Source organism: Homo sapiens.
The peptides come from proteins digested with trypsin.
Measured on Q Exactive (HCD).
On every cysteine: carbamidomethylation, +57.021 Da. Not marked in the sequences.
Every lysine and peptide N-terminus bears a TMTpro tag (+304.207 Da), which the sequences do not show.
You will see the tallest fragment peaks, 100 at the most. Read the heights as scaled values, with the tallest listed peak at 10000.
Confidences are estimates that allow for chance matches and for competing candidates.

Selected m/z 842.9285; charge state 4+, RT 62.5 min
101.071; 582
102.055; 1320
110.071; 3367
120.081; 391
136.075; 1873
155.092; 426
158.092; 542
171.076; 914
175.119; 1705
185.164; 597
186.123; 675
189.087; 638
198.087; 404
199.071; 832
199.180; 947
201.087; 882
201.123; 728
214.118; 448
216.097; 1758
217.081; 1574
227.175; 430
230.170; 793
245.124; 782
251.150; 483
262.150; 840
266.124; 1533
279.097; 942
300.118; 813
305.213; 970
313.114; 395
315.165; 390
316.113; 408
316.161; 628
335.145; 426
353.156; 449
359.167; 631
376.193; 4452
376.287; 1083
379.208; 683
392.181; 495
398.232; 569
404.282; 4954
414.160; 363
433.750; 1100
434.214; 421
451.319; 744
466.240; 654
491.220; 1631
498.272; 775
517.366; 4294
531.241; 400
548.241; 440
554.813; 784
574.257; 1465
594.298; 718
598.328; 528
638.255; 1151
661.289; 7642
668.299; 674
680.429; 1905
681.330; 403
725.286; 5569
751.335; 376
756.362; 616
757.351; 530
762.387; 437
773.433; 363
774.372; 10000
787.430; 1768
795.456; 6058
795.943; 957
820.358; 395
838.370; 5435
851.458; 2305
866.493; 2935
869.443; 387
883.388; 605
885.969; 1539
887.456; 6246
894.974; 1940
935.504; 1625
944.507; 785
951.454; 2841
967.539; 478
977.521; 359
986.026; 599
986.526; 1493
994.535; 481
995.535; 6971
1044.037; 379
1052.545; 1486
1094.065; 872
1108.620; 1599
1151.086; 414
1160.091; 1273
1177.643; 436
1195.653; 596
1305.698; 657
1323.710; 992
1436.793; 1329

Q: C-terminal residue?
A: R = arginine.

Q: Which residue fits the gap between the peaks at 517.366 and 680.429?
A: The interval measures 163.063 and matches tyrosine (Y), residue mass 163.063.

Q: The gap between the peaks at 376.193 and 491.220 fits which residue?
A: Gap: 115.027 | Match: aspartate (D) | Residue mass: 115.027

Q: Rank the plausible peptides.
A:
1. VLYDAEISQIHQSVTDTNVILSM(+15.99)DNSR (0.99)

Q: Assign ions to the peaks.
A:
m/z 175.119: y1+
m/z 262.150: y2+
m/z 376.193: y3+
m/z 491.220: y4+
m/z 638.255: y5+
m/z 725.286: y6+
m/z 838.370: y7+
m/z 951.454: y8+
m/z 404.282: b1+
m/z 517.366: b2+
m/z 680.429: b3+
m/z 795.456: b4+
m/z 866.493: b5+
m/z 995.535: b6+
m/z 1108.620: b7+
m/z 1195.653: b8+
m/z 1323.710: b9+
m/z 1436.793: b10+
m/z 787.430: b11++
m/z 851.458: b12++
m/z 894.974: b13++
m/z 944.507: b14++
m/z 1052.545: b16++
m/z 1160.091: b18++
m/z 158.092: y1-NH3+
m/z 245.124: y2-NH3+
m/z 359.167: y3-NH3+
m/z 574.257: y5-CH4SO+
m/z 661.289: y6-CH4SO+
m/z 774.372: y7-CH4SO+
m/z 820.358: y7-H2O+
m/z 887.456: y8-CH4SO+
m/z 977.521: b6-H2O+
m/z 1177.643: b8-H2O+
m/z 1305.698: b9-H2O+
m/z 885.969: b13-H2O++
m/z 935.504: b14-H2O++
m/z 986.026: b15-H2O++
m/z 986.526: b15-NH3++
m/z 1044.037: b16-NH3++
m/z 1094.065: b17-H2O++
m/z 1151.086: b18-H2O++
m/z 376.287: a1+
m/z 967.539: a6+
m/z 186.123: int. NV-CO
m/z 189.087: int. TD-CO
m/z 198.087: int. SQ-H2O
m/z 199.071: int. TD-H2O
m/z 199.180: int. IL-CO
m/z 201.087: int. AE
m/z 201.123: int. IS
m/z 214.118: int. NV
m/z 216.097: int. SQ
m/z 217.081: int. TD
m/z 227.175: int. IL
m/z 251.150: int. IH
m/z 266.124: int. HQ
m/z 279.097: int. YD
m/z 315.165: int. QSV
m/z 316.113: int. DAE
m/z 335.145: int. HQS-H2O
m/z 353.156: int. HQS
m/z 379.208: int. QIH
m/z 392.181: int. LYD
m/z 466.240: int. SQIH
m/z 101.071: immonium Q
m/z 102.055: immonium E
m/z 110.071: immonium H
m/z 136.075: immonium Y
m/z 305.213: tag ion

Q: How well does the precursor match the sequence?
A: Error in ppm: -1.2 (calculated m/z 842.9295).